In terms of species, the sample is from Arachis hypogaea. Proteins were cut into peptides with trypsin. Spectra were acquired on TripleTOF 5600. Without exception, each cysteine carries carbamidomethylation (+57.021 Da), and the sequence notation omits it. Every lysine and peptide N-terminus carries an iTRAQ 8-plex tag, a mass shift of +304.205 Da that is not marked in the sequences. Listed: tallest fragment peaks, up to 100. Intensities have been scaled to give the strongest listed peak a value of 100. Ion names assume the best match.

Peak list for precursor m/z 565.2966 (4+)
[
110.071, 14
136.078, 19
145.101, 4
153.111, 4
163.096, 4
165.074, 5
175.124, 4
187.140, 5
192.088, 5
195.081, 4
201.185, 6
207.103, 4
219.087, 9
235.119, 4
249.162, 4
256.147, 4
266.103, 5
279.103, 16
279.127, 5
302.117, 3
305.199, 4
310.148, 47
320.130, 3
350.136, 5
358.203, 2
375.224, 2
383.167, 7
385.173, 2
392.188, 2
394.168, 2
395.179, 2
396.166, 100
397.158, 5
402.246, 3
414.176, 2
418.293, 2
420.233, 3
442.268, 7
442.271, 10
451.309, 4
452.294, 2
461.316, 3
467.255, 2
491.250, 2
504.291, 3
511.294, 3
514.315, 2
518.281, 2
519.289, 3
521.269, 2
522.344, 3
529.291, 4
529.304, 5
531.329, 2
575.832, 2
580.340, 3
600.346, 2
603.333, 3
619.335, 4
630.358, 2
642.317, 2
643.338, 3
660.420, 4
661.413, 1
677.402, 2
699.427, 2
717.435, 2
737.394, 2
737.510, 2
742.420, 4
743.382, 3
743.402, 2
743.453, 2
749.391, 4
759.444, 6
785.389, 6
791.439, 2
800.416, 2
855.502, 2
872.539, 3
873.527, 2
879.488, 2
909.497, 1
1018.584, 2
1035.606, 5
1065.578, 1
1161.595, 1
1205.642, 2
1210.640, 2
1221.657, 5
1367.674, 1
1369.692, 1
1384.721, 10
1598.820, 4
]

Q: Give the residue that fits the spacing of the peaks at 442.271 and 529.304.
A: The observed gap, 87.033, agrees with the residue mass of serine (S), 87.032.

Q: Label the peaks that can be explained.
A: 531.329 y_4+, 759.444 y_6+, 872.539 y_7+, 1221.657 y_10+, 1384.721 y_11+, 442.271 b_1+, 529.304 b_2+, 1598.820 b_11+, 514.315 y_4-NH3+, 742.420 y_6-NH3+, 855.502 y_7-NH3+, 511.294 b_2-H2O+, 256.147 b_2-H2O++, 743.382 b_4-H2O+, 302.117 internal-SMT-H2O, 320.130 internal-SMT, 350.136 internal-YAD, 491.250 internal-DYIV, 110.071 immonium H, 136.078 immonium Y

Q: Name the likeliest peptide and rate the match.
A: HSMTLYADYIVESLRR [secure]

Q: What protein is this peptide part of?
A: inorganic diphosphatase (Ahy_B06g082007, A0A444YMT7), residues 275 to 290 (not unique: other genes encoding it, 3).

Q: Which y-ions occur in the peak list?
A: y4, y6, y7, y10 and y11.